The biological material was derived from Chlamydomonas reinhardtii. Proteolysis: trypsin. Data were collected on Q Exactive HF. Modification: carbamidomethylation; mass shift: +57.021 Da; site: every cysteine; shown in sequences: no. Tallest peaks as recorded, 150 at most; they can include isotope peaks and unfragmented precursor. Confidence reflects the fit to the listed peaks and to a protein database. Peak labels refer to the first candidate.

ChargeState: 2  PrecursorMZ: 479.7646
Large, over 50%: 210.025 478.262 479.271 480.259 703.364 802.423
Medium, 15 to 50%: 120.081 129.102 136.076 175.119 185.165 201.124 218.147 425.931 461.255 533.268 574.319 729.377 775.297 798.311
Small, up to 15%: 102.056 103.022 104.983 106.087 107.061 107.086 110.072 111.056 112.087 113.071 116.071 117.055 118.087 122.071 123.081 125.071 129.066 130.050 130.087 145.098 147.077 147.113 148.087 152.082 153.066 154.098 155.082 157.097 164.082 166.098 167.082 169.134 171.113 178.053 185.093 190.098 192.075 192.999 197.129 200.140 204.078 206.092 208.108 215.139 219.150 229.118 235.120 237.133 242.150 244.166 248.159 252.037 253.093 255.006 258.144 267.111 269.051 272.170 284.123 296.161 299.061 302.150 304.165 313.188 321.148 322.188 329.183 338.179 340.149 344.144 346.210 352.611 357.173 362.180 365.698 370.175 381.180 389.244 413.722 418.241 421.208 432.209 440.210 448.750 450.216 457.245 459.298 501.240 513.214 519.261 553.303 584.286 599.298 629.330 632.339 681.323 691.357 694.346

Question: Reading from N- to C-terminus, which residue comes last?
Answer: K = lysine.

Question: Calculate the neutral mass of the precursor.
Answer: Mass (neutral) 957.515 Da, computed as (m/z − 1.00728) × 2.

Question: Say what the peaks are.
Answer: 147.113 is y1 | 218.147 is y2 | 346.210 is y3 | 459.298 is y4 | 574.319 is y5 | 703.364 is y6 | 802.423 is y7 | 157.097 is b2 | 130.087 is y1-17 | 200.140 is y2-18 | 201.124 is y2-17 | 329.183 is y3-17 | 129.102 is a2 | 313.188 is internal LQA | 344.144 is internal VED | 102.056 is imm E

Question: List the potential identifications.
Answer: GVVEDLQAK
Reliability: firm

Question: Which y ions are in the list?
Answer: y1, y2, y3, y4, y5, y6 and y7.

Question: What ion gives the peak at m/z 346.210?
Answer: m/z 346.210 is y3: the last 3 residues (QAK), charge 1+.

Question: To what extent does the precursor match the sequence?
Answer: The mass error is +1.6 ppm, as the calculated m/z is 479.7638.